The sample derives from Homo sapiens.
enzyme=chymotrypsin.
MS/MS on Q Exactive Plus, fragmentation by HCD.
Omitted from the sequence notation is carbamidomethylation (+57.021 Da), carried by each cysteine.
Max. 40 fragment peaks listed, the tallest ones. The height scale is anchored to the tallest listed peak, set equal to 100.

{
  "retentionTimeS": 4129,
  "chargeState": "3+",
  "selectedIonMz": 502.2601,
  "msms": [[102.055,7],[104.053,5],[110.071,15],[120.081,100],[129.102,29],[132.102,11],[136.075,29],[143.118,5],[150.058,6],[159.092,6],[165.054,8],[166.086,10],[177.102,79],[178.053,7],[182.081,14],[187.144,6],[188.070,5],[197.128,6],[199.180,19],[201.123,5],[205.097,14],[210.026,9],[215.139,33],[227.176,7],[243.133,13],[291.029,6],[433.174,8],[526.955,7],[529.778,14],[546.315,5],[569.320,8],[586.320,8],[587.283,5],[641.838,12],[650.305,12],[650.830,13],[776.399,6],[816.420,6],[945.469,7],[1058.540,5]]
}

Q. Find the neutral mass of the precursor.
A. The m/z less the proton mass (1.00728), all multiplied by 3, is 1503.758 Da.

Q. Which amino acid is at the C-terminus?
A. Tyrosine (Y).

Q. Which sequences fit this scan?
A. GFEIIETKKNYY (99%)

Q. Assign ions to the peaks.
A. Imm-E (102.06) | Imm-F (120.08) | Imm-Y (136.08) | a(2) (177.10) | y(1) (182.08) | internal-II-CO (199.18) | b(2) (205.10) | internal-EI-CO (215.14) | internal-II (227.18) | internal-EI (243.13) | y(8)++ (529.78) | y(9)++ (586.32) | y(4) (587.28) | y(10)-H2O++ (641.84) | y(10)++ (650.83) | y(6) (816.42) | y(7) (945.47) | y(8) (1058.54)

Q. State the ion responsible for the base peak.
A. m/z 120.081 is identified as Imm-F, representing the immonium ion of phenylalanine.

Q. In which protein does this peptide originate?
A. N-alpha-acetyltransferase 50 (NAA50, Q9GZZ1), residues 128 to 139.